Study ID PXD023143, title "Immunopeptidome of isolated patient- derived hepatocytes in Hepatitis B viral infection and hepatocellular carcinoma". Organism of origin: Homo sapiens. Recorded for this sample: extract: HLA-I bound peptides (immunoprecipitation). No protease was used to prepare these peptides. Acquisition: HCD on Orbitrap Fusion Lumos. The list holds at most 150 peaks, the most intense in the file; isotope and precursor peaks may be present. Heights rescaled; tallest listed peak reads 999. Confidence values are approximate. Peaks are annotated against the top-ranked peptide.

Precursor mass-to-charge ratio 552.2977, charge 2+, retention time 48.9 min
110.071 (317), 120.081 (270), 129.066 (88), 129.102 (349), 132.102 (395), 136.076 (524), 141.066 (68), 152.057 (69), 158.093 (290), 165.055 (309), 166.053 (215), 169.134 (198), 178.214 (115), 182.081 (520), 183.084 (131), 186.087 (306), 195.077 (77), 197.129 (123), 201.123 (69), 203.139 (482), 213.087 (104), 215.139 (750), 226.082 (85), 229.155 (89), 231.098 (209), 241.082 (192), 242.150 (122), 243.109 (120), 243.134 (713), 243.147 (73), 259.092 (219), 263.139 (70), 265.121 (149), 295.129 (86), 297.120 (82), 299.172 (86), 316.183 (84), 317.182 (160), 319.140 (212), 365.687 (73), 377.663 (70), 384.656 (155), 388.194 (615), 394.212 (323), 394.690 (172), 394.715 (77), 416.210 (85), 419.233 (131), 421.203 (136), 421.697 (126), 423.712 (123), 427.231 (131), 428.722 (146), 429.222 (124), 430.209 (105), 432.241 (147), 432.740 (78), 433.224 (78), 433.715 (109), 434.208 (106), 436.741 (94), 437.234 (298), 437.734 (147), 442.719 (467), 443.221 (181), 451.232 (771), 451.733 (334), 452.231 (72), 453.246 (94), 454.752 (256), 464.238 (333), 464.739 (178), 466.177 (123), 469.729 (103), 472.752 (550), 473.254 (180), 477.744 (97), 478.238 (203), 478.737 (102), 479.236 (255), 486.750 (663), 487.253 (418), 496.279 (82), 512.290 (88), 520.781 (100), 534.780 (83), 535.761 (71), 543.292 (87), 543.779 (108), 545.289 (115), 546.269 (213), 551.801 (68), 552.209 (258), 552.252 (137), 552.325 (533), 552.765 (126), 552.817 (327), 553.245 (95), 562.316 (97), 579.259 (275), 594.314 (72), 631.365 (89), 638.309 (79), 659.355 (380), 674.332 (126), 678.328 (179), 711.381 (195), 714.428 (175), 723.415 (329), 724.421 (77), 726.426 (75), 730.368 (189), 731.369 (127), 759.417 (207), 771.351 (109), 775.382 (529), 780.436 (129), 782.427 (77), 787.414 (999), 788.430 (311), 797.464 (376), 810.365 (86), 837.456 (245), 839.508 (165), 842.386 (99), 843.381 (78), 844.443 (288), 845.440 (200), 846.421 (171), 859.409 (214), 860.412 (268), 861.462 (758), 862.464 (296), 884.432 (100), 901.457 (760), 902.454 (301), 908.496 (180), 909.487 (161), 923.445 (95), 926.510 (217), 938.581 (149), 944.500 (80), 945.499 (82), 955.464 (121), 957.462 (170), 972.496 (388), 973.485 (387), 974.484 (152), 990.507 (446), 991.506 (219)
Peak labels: 132.102 (y(1)); 203.139 (y(2)); 317.182 (y(3)); 714.428 (y(6)); 861.462 (y(7)); 990.507 (y(8)); 243.134 (b(2)); 546.269 (b(4)); 659.355 (b(5)); 787.414 (b(6)); 394.212 (b(6)^2); 901.457 (b(7)); 451.232 (b(7)^2); 972.496 (b(8)); 486.750 (b(8)^2); 299.172 (y(3)-H2O); 427.231 (y(4)-H2O); 797.464 (y(7)-CH4SO); 844.443 (y(7)-NH3); 926.510 (y(8)-CH4SO); 973.485 (y(8)-NH3); 723.415 (b(6)-CH4SO); 837.456 (b(7)-CH4SO); 884.432 (b(7)-NH3); 442.719 (b(7)-NH3^2); 908.496 (b(8)-CH4SO); 955.464 (b(8)-NH3); 477.744 (b(8)-H2O^2); 478.238 (b(8)-NH3^2); 215.139 (a(2)); 759.417 (a(6)); 944.500 (a(8)); 543.292 (p-H2O^2); 543.779 (p-NH3^2); 158.093 (int(NA-CO)); 186.087 (int(NA)); 242.150 (int(LQ)); 243.109 (int(QN)); 545.289 (int(M[Oxidation]RLQ)); 394.715 (b(6)^2+i); 443.221 (b(7)-NH3^2+i); 451.733 (b(7)^2+i); 452.231 (b(7)^2+2i); 478.737 (b(8)-NH3^2+i); 487.253 (b(8)^2+i); 724.421 (b(6)-CH4SO+i); 845.440 (y(7)-NH3+i); 862.464 (y(7)+i); 902.454 (b(7)+i); 945.499 (a(8)+i); 974.484 (y(8)-NH3+i); 991.506 (y(8)+i)
Candidate: LEM[Oxidation]RLQNAL (99%)
Modified residues: oxidation on M3 | Monoisotopic mass: 1102.5805 Da | Precursor mass error: +0.3 ppm | Matched intensity: 48% | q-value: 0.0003 | From protein: Nuclear mitotic apparatus protein 1 (NUMA1, Q14980) | Taxon: Homo sapiens | Observed mass: 1102.581 Da | Order not fixed by the main ion series: none